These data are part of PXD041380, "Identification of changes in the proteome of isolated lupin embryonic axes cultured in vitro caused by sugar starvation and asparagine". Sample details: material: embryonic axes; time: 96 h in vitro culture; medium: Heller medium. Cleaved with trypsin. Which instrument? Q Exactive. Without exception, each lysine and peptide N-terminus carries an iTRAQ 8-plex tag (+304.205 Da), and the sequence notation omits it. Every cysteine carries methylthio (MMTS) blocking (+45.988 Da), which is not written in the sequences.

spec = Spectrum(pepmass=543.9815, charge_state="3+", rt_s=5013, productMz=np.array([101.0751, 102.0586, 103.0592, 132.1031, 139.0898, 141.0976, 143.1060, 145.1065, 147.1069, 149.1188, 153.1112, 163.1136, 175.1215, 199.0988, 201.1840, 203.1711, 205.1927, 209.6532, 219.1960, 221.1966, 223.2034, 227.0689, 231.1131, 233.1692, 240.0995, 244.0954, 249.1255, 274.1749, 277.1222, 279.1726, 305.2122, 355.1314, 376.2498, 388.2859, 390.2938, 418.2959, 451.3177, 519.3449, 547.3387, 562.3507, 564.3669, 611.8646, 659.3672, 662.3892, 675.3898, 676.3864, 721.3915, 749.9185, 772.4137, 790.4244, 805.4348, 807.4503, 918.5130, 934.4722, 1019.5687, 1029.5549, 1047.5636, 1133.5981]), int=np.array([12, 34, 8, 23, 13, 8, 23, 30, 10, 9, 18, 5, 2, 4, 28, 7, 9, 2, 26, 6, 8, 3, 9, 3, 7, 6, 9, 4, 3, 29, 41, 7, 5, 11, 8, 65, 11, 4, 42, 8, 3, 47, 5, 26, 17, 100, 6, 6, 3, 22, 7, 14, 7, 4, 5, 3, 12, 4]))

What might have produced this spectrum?
1. LEQDKEFL - almost certain

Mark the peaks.
132.10 is y1, 279.17 is y2, 305.21 is cleaved tag, 418.30 is b1, 519.34 is a2, 547.34 is b2, 562.35 is int(KE), 611.86 is b5++, 675.39 is b3, 676.39 is b6++, 749.92 is b7++, 772.41 is b4-H2O, 790.42 is b4, 805.43 is int(EQDK)